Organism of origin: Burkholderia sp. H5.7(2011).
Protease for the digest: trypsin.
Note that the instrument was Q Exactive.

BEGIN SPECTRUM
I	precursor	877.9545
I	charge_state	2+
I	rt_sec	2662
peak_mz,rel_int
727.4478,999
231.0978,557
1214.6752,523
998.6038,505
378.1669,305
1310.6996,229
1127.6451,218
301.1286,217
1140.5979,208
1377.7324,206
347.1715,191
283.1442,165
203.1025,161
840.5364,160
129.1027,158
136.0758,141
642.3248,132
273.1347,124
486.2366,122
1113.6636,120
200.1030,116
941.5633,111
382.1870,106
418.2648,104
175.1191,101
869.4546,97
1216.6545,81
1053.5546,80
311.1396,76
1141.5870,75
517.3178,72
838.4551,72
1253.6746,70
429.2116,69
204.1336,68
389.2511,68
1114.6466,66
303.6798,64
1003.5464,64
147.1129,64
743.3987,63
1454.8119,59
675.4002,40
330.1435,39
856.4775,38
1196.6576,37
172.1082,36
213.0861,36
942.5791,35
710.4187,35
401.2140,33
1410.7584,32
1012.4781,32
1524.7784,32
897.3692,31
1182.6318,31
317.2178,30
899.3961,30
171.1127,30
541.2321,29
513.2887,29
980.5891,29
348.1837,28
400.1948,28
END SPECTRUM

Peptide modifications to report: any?
Yes: cyclisation to pyroglutamate on the N-terminus.

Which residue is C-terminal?
Lysine, K.

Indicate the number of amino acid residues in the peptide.
It contains 17 residues.

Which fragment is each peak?
  129.1027 y1-H2O
  136.0758 imm. Y
  147.1129 y1
  204.1336 y2
  317.2178 y3
  418.2648 y4
  675.4002 y7
  838.4551 y8
  1053.5546 y10
  1140.5979 y11
  1253.6746 y12
  1310.6996 y13

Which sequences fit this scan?
[Gln->pyro-Glu]-QSFVGLSSQYGTVTLGK (0.99)

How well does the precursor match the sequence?
+3.3 ppm, based on a calculated m/z of 877.9516.

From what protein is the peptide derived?
Porin (C5615_22690, A0A2S8IL32, Burkholderia cepacia), residues 108 to 124.

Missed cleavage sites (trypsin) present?
None were missed.

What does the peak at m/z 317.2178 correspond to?
m/z 317.2178 = y3; the last 3 residues (LGK), charge 1+.